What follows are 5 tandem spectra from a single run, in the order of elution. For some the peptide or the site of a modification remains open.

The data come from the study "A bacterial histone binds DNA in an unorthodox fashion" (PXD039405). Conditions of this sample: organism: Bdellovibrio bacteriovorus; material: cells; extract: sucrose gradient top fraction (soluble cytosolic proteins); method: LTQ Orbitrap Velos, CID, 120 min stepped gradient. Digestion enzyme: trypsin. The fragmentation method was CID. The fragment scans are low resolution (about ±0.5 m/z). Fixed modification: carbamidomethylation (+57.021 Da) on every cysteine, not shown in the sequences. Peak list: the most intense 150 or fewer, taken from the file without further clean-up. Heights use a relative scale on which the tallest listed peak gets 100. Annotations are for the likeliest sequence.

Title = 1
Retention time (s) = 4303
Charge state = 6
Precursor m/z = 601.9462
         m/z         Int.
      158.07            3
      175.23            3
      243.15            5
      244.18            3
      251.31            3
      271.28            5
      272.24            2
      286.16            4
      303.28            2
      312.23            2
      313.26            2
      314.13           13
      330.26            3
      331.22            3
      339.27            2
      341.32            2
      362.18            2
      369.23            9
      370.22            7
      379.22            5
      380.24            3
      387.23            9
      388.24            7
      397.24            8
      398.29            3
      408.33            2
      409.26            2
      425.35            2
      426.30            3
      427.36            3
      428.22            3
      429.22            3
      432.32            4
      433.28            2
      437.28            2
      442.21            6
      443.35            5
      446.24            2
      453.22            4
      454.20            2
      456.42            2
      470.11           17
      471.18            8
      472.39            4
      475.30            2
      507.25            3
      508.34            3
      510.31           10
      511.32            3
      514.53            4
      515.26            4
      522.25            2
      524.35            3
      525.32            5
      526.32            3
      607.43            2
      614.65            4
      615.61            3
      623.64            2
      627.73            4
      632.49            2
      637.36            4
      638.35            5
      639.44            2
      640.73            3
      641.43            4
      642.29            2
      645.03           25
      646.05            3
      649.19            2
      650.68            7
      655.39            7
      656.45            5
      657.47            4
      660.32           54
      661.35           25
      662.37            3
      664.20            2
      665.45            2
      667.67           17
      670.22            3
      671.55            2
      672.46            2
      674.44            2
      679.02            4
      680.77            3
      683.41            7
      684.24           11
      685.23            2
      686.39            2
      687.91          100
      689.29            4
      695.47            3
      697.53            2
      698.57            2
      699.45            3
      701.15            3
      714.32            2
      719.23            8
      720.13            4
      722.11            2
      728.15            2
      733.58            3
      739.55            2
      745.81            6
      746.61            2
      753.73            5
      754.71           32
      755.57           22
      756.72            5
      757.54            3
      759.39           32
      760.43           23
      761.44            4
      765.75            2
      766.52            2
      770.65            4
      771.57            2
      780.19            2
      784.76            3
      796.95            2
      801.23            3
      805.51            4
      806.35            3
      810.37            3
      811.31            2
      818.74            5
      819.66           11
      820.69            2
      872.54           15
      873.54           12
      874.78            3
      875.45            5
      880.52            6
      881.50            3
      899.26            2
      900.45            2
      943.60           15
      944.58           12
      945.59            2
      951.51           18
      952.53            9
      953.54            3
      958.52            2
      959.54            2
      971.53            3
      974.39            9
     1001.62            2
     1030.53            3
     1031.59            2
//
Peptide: no confident match

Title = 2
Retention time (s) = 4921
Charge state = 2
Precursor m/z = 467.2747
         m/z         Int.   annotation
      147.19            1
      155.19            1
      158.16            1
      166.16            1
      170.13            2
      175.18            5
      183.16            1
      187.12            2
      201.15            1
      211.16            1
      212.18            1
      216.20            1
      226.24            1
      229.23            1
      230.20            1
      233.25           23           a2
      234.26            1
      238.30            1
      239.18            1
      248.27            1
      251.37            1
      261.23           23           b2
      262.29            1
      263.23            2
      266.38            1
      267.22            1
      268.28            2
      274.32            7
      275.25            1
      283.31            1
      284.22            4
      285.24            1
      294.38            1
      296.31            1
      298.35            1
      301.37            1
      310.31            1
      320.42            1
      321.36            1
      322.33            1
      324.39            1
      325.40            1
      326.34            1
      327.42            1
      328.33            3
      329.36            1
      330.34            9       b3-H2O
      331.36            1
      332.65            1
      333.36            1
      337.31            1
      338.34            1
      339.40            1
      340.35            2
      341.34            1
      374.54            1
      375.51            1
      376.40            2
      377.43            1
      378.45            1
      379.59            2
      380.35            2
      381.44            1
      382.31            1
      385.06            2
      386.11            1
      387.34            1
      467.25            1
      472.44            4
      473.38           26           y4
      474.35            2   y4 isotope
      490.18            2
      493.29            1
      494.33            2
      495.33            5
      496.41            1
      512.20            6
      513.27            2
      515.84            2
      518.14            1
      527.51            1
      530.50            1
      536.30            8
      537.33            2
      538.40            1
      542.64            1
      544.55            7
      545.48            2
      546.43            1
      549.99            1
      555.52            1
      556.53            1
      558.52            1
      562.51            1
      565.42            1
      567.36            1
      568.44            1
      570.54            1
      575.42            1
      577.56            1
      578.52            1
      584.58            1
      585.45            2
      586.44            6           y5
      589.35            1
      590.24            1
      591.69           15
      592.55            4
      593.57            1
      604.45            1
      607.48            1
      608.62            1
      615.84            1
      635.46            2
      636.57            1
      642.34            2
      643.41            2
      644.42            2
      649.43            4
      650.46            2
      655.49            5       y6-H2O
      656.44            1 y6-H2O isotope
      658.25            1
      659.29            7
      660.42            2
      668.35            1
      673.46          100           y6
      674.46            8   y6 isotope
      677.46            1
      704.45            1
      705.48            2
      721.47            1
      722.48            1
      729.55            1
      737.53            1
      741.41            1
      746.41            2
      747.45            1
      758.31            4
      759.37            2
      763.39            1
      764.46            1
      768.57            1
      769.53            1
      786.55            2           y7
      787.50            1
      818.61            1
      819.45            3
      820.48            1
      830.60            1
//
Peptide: FLSIPQTK (90%)
Mods: none
Chemical formula: C44H72N10O12
Cleavages seen: 4 of 7
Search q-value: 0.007

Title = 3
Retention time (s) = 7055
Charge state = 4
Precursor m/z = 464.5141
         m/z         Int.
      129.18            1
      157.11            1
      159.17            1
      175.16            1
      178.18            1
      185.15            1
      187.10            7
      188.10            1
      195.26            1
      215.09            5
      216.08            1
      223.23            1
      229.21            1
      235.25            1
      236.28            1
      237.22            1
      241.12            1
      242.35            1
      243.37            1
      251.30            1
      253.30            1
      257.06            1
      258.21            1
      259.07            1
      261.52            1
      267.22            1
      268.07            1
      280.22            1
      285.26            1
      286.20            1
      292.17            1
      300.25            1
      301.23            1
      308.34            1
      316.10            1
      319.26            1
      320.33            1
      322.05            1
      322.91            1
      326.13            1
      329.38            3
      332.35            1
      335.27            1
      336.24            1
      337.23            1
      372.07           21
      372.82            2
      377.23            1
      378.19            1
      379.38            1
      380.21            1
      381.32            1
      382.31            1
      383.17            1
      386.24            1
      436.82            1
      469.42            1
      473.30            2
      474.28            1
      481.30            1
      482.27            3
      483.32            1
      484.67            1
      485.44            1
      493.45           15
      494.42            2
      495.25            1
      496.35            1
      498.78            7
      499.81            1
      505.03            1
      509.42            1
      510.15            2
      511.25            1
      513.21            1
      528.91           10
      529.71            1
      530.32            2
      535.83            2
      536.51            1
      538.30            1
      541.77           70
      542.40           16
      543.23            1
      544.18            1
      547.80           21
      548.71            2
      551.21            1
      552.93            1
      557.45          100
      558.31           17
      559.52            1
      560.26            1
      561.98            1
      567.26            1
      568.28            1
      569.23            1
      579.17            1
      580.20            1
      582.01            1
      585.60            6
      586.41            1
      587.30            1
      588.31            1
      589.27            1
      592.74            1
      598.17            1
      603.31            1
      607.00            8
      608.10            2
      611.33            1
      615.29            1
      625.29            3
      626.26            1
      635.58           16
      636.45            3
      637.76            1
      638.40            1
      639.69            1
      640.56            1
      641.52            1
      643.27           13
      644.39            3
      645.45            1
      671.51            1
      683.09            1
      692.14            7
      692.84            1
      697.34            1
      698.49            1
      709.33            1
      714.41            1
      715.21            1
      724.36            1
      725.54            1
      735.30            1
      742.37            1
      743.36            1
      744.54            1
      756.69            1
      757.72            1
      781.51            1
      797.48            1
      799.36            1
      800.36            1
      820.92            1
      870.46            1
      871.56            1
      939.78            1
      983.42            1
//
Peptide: no peptide assigned

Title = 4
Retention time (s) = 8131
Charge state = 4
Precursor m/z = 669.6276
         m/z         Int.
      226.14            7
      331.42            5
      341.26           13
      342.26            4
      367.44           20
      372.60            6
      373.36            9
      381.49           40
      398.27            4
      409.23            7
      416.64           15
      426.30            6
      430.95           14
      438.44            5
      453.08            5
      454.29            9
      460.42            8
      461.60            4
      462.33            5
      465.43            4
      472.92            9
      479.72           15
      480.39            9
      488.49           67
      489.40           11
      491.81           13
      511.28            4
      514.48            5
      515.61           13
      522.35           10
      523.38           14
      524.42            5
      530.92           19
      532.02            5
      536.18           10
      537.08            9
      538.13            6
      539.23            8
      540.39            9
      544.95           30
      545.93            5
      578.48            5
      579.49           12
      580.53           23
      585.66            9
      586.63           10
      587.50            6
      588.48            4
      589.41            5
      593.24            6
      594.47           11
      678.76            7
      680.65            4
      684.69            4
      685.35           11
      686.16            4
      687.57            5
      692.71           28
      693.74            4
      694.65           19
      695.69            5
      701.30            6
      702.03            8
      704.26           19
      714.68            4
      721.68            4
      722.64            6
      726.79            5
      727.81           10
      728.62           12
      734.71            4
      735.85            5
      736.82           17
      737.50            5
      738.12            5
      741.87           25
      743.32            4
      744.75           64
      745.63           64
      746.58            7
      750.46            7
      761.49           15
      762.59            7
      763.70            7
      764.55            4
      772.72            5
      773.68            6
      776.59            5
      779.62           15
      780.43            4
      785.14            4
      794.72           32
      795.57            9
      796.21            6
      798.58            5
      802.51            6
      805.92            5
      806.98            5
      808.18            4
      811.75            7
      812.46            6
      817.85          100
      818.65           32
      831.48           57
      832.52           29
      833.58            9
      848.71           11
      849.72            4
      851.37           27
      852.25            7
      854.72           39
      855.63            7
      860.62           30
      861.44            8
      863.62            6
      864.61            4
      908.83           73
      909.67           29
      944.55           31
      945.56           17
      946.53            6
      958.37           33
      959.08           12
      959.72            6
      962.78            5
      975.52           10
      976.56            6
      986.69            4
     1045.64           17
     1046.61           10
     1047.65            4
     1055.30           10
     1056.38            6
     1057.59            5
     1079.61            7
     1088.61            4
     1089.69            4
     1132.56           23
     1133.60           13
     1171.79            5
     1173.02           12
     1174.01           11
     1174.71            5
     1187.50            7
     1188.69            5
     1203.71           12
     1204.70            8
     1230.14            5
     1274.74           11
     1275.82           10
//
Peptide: no reliable match

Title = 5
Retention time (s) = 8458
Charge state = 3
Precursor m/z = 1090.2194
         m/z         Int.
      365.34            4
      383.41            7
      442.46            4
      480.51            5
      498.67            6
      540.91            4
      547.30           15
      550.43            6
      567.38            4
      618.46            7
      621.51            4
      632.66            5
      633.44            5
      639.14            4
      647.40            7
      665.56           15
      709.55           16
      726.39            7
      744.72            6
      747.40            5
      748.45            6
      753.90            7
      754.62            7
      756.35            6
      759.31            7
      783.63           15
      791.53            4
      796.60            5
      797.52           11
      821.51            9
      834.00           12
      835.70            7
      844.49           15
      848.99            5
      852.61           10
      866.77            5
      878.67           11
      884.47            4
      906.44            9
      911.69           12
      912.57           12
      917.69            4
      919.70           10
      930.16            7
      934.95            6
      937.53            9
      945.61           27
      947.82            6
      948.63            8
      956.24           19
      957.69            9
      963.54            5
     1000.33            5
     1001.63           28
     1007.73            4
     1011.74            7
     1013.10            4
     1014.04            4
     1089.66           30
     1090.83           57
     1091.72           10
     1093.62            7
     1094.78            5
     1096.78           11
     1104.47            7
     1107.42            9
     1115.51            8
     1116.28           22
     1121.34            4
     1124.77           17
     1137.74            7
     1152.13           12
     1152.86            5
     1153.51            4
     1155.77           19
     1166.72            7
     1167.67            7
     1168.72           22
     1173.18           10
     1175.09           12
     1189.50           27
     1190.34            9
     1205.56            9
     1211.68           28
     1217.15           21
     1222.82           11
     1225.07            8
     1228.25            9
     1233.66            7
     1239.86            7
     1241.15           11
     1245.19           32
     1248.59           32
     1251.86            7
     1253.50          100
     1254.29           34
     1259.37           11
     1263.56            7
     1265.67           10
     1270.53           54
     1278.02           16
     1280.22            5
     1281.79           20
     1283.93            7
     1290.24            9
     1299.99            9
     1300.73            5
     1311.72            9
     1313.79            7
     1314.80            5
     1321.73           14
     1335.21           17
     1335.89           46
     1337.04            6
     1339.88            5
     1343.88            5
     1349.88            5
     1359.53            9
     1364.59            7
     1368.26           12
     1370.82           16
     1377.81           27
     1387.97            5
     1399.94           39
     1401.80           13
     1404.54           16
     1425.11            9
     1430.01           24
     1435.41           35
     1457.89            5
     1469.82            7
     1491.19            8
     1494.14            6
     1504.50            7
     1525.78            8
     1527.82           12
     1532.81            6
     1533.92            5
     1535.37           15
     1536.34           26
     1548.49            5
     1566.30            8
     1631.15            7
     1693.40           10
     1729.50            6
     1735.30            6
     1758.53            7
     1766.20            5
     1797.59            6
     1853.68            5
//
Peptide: unidentified